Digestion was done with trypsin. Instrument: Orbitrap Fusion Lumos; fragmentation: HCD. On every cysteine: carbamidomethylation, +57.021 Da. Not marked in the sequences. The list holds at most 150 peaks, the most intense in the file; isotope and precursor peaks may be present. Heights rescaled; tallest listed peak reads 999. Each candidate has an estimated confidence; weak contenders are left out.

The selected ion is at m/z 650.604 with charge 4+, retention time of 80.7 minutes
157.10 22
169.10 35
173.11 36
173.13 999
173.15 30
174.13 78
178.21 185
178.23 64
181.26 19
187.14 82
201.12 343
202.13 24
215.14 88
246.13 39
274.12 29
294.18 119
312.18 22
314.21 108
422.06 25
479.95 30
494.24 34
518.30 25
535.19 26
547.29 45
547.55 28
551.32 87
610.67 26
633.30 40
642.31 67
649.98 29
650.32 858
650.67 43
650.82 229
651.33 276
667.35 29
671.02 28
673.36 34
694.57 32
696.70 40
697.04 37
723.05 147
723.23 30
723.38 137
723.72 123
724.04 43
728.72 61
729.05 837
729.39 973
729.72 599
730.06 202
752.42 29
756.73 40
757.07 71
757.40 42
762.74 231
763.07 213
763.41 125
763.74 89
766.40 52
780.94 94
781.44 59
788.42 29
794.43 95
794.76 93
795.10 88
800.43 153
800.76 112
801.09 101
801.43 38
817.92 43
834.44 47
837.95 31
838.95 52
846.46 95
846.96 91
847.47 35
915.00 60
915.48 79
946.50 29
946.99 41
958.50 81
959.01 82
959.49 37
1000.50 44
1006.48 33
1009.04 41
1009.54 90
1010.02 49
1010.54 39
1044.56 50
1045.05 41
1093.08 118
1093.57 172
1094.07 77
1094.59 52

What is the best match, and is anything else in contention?
1. TVLTPATSHMGSVTIRIPAN[Deamidated]KEFK 95%

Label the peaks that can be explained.
169.10 PA internal
173.13 a2
174.13 a2+i
187.14 LT-CO internal
201.12 b2
202.13 b2+i
215.14 LT internal
294.18 y2
314.21 b3
494.24 PATSH internal
551.32 y4
696.70 y19³⁺
729.05 y20³⁺
729.39 y20³⁺+i
729.72 y20³⁺+2i
730.06 y20³⁺+3i
752.42 y13²⁺
762.74 y21³⁺
763.07 y21³⁺+i
763.41 y21³⁺+2i
763.74 y21³⁺+3i
780.94 y14²⁺
781.44 y14²⁺+i
800.43 y22³⁺
800.76 y22³⁺+i
801.09 y22³⁺+2i
801.43 y22³⁺+3i
834.44 y7
837.95 y15-NH3²⁺
846.46 y15²⁺
846.96 y15²⁺+i
847.47 y15²⁺+2i
915.00 y16²⁺
958.50 y17²⁺
959.01 y17²⁺+i
1009.04 y18²⁺
1009.54 y18²⁺+i
1044.56 y19²⁺
1045.05 y19²⁺+i
1093.08 y20²⁺
1093.57 y20²⁺+i
1094.07 y20²⁺+2i

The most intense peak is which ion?
m/z 173.13 = a2; the first 2 residues (TV), charge 1+, minus CO.